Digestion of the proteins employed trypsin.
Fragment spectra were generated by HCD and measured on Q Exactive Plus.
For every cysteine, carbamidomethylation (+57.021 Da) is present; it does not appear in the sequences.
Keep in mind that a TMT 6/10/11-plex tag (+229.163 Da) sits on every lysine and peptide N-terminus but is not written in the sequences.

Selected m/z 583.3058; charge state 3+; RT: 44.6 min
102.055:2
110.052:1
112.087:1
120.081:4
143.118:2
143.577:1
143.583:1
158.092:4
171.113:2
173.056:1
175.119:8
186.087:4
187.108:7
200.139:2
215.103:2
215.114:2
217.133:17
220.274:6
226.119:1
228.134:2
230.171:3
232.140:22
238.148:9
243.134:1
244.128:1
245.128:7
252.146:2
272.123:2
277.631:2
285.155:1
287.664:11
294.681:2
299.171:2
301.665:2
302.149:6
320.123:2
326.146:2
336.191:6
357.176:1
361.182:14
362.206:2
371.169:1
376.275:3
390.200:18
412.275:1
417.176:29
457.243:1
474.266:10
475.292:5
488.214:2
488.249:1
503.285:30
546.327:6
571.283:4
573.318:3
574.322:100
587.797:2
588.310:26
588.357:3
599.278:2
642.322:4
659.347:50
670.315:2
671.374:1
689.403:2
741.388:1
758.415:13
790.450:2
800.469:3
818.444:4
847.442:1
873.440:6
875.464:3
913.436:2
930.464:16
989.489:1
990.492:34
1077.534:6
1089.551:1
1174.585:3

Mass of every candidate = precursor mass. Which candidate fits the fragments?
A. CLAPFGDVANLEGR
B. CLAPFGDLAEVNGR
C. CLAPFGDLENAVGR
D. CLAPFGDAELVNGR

The answer is A.

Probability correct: 99%
Peak assignments: 102.055 (immonium E); 112.087 (immonium R-NH3); 120.081 (immonium F); 143.118 (int(VA-CO)); 158.092 (y1-NH3); 171.113 (int(VA)); 173.056 (int(GD)); 175.119 (y1); 186.087 (int(AN)); 187.108 (int(DV-CO)); 200.139 (int(NL-CO)); 215.103 (int(DV)); 215.114 (y2-NH3); 217.133 (int(PF-CO)); 228.134 (int(NL)); 230.171 (intact tag); 232.140 (y2); 243.134 (int(LE)); 245.128 (int(PF)); 272.123 (int(GDV)); 285.155 (int(VAN)); 299.171 (int(ANL)); 302.149 (int(PFG)); 320.123 (int(FGD)); 357.176 (int(NLE)); 361.182 (y3); 362.206 (a1); 390.200 (b1); 417.176 (int(PFGD)); 457.243 (y4-NH3); 474.266 (y4); 475.292 (a2); 503.285 (b2); 546.327 (a3); 571.283 (y5-NH3); 574.322 (b3); 587.797 (y11++); 588.310 (y5); 642.322 (y6-NH3); 659.347 (y6); 671.374 (b4); 741.388 (y7-NH3); 758.415 (y7); 790.450 (a5); 818.444 (b5); 873.440 (y8); 875.464 (b6); 913.436 (y9-NH3); 930.464 (y9); 990.492 (b7); 1077.534 (y10); 1089.551 (b8); 1174.585 (y11)